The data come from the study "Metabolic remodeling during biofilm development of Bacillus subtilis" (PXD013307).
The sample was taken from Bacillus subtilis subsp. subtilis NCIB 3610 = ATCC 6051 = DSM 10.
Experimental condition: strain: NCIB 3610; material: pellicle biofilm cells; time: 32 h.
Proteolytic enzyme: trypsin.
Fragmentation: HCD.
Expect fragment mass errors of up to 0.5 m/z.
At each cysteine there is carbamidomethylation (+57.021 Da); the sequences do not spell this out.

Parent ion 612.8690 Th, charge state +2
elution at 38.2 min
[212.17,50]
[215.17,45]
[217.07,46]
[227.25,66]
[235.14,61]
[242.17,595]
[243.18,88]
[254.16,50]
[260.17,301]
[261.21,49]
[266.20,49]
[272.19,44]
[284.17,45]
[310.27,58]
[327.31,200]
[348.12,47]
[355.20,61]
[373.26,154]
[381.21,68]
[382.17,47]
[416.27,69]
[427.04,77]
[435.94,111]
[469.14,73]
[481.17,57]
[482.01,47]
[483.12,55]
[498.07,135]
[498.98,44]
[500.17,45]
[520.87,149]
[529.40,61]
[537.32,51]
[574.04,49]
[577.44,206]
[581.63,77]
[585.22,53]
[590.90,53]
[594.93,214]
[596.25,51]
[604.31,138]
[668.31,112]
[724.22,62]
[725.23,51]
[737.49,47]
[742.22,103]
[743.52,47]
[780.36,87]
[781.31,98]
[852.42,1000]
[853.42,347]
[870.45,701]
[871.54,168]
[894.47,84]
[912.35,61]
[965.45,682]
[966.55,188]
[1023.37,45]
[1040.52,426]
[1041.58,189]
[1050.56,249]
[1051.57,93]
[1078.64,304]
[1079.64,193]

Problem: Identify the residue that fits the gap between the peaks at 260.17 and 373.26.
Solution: The distance between the peaks is 113.09, which fits the residue mass of leucine or isoleucine (L/I), 113.08.

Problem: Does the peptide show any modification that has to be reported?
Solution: No, none.

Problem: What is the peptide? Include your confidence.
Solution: ALGIPREDILK
Est. probability: 99%

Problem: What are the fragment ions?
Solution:
260.17	y2
373.26	y3
870.45	y7
435.94	y7++
1040.52	y9
520.87	y9++
577.44	y10++
242.17	b3
737.49	b7
852.42	b8
965.45	b9
1078.64	b10
327.31	a4
1050.56	a10
853.42	b8 M+1
871.54	y7 M+1
1041.58	y9 M+1
1079.64	b10 M+1

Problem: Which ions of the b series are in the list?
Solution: b3, b7, b8, b9 and b10.

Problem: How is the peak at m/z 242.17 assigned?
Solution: m/z 242.17 is due to b3, that is, the first 3 residues (ALG), charge 1+.

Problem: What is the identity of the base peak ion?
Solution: mz=852.42; ion=b8; description=the first 8 residues (ALGIPRED), charge 1+